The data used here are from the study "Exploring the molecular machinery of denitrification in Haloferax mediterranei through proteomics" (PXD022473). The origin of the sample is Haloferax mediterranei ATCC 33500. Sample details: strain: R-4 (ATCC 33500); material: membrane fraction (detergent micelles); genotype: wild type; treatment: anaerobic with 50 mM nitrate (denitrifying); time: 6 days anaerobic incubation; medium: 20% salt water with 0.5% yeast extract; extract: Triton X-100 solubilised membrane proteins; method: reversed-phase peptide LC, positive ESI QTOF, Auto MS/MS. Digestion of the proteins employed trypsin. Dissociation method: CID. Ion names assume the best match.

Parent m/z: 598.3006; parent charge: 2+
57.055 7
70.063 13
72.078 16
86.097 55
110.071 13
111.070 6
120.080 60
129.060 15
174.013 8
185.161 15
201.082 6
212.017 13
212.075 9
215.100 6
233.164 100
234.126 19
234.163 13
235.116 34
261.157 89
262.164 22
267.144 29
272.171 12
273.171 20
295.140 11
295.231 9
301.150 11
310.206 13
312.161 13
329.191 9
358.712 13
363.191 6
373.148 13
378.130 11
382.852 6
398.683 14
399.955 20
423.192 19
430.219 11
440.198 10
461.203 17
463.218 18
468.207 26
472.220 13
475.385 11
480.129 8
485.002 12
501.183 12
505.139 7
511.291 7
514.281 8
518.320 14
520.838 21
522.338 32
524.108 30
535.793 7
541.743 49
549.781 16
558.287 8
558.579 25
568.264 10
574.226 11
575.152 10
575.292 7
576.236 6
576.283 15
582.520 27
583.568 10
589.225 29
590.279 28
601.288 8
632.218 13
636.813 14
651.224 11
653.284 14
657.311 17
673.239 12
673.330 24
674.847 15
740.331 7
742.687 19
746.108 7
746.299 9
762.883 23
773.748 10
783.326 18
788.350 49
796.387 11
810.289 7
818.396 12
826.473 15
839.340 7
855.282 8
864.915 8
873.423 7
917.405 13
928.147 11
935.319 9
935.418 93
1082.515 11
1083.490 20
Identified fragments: 272.17 is y2 +PR, 329.19 is y3 +G, 558.29 is y5 +TQ, 673.33 is y6 +D, 788.35 is y7 +D, 935.42 is y8 +F, 468.21 is y8²⁺, 541.74 is y9²⁺ +F, 261.16 is b2 +LF, 312.16 is y3-NH3, 917.41 is y8-H2O, 233.16 is a2, 378.13 is int(FDD), 70.06 is immonium P, 86.10 is immonium L/I, 120.08 is immonium F
Assignment: LFFDDTQGPR
ID confidence: fairly confident
Mods: none
Explained intensity: 35%
Cleavages seen: 7 of 9
Species: Haloferax mediterranei